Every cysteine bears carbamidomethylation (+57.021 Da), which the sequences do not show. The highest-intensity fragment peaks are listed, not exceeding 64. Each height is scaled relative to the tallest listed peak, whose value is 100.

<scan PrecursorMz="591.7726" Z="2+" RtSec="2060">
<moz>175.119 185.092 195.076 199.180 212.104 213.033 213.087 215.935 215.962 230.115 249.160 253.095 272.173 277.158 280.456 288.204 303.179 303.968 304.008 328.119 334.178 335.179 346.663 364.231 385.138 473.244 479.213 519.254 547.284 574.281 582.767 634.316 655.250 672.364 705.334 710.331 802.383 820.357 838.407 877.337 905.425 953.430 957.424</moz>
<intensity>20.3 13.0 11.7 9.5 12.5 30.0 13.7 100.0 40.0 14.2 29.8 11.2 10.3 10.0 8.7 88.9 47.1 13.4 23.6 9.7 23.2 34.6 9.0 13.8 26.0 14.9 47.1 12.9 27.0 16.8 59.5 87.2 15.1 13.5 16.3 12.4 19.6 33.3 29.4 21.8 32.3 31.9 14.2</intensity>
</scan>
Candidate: QTDGFSGSDLR
Probability correct: 0.99
Alternative assignments: none found
Mods: none | Theoretical neutral mass: 1181.5313 Da | Mass error: -0.5 ppm | Share of listed intensity explained: 38% | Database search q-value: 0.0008 | Residues the ladder does not order: Q1-T2, G4-F5, G7-D9
Fragment matches:
ion	m/z
y1	175.119
b2-H2O	212.104
b2-NH3	213.087
b2	230.115
y2	288.204
b4-NH3	385.138
y5	547.284
parent-H2O 2+	582.767
y6	634.316
y8	838.407
b9-H2O	877.337
y9	953.430

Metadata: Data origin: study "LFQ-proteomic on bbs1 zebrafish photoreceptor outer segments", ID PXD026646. The specimen is from Danio rerio. Recorded for this sample: material: photoreceptor outer segments (retina); genotype: bbs1 knockout; time: adult, 5 months; extract: sucrose gradient enriched outer segments. Enzyme used for proteolysis: trypsin. Spectra were acquired by HCD fragmentation; the instrument was Q Exactive HF.